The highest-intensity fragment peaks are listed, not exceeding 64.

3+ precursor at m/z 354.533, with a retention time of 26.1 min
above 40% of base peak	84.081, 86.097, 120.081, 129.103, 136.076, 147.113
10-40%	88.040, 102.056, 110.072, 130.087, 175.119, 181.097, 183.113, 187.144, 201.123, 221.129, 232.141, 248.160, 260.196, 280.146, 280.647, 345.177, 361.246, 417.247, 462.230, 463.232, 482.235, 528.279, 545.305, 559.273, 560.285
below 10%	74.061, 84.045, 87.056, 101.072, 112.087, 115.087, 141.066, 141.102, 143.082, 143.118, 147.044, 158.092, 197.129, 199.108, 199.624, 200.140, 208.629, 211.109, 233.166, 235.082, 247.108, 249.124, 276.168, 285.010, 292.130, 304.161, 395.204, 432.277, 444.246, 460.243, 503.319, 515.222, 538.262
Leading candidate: KSEVDAATIK 99%
Molecular formula: C45H80N12O17 | Explained intensity: 35% | Backbone bonds with an ion: 7 of 9 | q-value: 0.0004 | Neutral mass: 1060.577 Da | Specificity: one end was not made by the enzyme | Order not shown by the fragments: K1-E3
Peak identities:
ion	m/z
y1^2	74.061
E-18 immonium	84.045
K-17 immonium	84.081
L/I immonium	86.097
D immonium	88.040
E immonium	102.056
y1-18	129.103
y1-17	130.087
y1	147.113
b2-17	199.108
y2	260.196
b3	345.177
y3	361.246
y4	432.277
b4	444.246
y5	503.319
b5	559.273

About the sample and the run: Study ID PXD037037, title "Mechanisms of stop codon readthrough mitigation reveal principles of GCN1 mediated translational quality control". The study's record names Caenorhabditis elegans and Homo sapiens. Digestion protease: trypsin. Fragmentation by HCD; spectra measured on Q Exactive HF.